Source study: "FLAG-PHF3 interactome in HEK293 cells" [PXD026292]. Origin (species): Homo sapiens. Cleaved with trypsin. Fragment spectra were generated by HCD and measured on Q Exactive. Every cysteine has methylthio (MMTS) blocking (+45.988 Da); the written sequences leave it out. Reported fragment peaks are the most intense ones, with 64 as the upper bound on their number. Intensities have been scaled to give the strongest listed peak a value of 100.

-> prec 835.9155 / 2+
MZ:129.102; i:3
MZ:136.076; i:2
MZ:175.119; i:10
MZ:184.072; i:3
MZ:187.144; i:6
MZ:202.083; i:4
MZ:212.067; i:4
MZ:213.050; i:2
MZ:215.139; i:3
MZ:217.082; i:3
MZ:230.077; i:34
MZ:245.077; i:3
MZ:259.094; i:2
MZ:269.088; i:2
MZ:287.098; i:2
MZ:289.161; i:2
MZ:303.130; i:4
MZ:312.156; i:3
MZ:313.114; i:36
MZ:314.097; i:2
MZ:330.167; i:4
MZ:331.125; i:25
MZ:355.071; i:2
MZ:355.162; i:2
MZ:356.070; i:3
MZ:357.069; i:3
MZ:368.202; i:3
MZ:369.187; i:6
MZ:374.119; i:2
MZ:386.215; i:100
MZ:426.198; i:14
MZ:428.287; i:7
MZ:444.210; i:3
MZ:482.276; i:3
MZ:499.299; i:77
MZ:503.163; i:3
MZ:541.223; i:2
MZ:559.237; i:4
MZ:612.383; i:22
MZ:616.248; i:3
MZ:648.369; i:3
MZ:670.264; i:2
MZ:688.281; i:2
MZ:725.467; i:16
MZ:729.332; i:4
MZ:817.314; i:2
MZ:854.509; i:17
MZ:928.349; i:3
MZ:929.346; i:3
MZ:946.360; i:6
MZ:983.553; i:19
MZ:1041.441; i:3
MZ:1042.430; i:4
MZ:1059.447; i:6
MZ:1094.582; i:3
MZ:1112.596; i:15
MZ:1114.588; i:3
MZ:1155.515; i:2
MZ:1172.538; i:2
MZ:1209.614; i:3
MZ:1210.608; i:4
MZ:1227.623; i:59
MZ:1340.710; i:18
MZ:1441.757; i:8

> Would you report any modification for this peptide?
No, none.

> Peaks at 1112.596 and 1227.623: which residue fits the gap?
Subtraction gives 115.027, which matches the residue mass of aspartate (D) (115.027).

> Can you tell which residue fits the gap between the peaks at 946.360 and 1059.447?
The two peaks differ by 113.087; this matches leucine or isoleucine (L/I), residue mass 113.084.

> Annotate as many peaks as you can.
175.119 (y1); 187.144 (int(TI-CO)); 202.083 (a2); 212.067 (b2-H2O); 213.050 (b2-NH3); 215.139 (int(TI)); 217.082 (int(DT)); 230.077 (b2); 245.077 (int(DE)); 259.094 (int(EE)); 289.161 (y2); 303.130 (a3); 312.156 (int(DTI-H2O)); 313.114 (b3-H2O); 314.097 (b3-NH3); 330.167 (int(DTI)); 331.125 (b3); 368.202 (y3-H2O); 369.187 (y3-NH3); 374.119 (int(DEE)); 386.215 (y3); 426.198 (b4-H2O); 444.210 (b4); 482.276 (y4-NH3); 499.299 (y4); 503.163 (int(DEEE)); 541.223 (b5-H2O); 559.237 (b5); 612.383 (y5); 670.264 (b6-H2O); 688.281 (b6); 725.467 (y6); 817.314 (b7); 854.509 (y7); 928.349 (b8-H2O); 929.346 (b8-NH3); 946.360 (b8); 983.553 (y8); 1041.441 (b9-H2O); 1042.430 (b9-NH3); 1059.447 (b9); 1094.582 (y9-H2O); 1112.596 (y9); 1155.515 (b10-NH3); 1172.538 (b10); 1209.614 (y10-H2O); 1210.608 (y10-H2O M+1); 1227.623 (y10); 1340.710 (y11); 1441.757 (y12)

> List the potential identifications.
NDTIDEEELILPNR (0.99)